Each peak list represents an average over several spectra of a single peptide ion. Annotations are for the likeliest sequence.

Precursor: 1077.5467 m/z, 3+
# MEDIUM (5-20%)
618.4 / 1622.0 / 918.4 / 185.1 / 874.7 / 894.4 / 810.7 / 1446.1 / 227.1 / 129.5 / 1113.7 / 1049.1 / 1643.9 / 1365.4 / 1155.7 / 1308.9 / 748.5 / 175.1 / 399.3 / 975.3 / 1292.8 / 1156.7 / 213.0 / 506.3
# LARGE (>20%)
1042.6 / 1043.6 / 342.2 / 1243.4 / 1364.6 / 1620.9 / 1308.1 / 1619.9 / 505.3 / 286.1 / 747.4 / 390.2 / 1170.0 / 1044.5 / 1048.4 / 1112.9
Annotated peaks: 175.1 y1, 1042.6 y9, 1155.7 y10, 1292.8 y11, 1619.9 y14, 810.7 y14 2+, 874.7 y15 2+, 918.4 y16 2+, 1048.4 y18 2+, 1112.9 y19 2+, 213.0 b2, 342.2 b3, 505.3 b4, 618.4 b5, 747.4 b6, 894.4 b7, 286.1 y2-H2O, 399.3 y3-H2O, 185.1 a2, 506.3 b4 13C, 748.5 b6 13C, 1043.6 y9 13C, 1620.9 y14 13C
Proposed peptides:
1. DPEYLEFLEFISKPTEHLPSAEIQLER 0.99
Molecular formula: C148H224N34O47; Calculated mass: 3229.6183 Da; Matched intensity: 64%; Cleavages seen: 15 of 26

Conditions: The sample comes from Zea mays. Fragmentation by HCD. Fragment masses are of low resolution, good to about 0.5 m/z.